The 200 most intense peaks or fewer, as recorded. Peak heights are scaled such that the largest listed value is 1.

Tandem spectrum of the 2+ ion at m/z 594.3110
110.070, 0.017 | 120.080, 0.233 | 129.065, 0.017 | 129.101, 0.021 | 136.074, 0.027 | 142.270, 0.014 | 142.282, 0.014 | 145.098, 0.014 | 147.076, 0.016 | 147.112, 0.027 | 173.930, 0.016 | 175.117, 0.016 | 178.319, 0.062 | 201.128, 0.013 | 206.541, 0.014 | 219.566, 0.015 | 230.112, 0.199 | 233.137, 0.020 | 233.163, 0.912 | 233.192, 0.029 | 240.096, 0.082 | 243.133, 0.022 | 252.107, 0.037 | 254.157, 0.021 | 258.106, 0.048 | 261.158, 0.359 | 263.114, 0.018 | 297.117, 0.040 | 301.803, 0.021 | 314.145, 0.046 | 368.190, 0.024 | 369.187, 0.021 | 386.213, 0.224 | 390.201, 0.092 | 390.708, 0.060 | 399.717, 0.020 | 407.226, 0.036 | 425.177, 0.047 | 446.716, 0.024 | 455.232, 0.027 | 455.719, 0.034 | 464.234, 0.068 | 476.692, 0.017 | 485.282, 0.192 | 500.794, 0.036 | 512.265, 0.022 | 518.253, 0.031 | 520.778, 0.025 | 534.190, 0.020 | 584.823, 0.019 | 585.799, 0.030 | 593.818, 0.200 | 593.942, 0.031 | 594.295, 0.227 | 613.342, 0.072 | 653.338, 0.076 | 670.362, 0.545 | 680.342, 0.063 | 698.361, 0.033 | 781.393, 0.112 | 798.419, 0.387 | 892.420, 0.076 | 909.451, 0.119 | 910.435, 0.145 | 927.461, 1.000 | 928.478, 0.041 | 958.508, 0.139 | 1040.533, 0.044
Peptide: FIEQGQVRPN
Confidence: 0.99
Other possibilities: n/a
Calculated mass: 1186.6095 Da
Precursor mass error: -1.7 ppm
Peptide ends: one end was not made by the enzyme
Explained peaks: 120.080 is immonium F | 230.112 is y_2 | 233.163 is a_2 | 240.096 is EQ-H2O internal | 243.133 is IE internal | 258.106 is EQ internal | 261.158 is b_2 | 314.145 is QGQ internal | 369.187 is y_3-NH3 | 386.213 is y_3 | 390.201 is b_3 | 399.717 is y_7^2 | 455.232 is y_8-H2O^2 | 455.719 is y_8-NH3^2 | 464.234 is y_8^2 | 485.282 is y_4 | 512.265 is y_9-NH3^2 | 518.253 is b_4 | 520.778 is y_9^2 | 585.799 is parent-NH3^2 | 613.342 is y_5 | 653.338 is y_6-NH3 | 670.362 is y_6 | 781.393 is y_7-NH3 | 798.419 is y_7 | 909.451 is y_8-H2O | 910.435 is y_8-NH3 | 927.461 is y_8 | 958.508 is b_8 | 1040.533 is y_9

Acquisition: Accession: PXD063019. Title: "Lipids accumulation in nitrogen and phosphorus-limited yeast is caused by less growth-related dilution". The study covers Yarrowia lipolytica and Rhodotorula toruloides. Enzyme used for proteolysis: trypsin. Method used for fragmentation: HCD.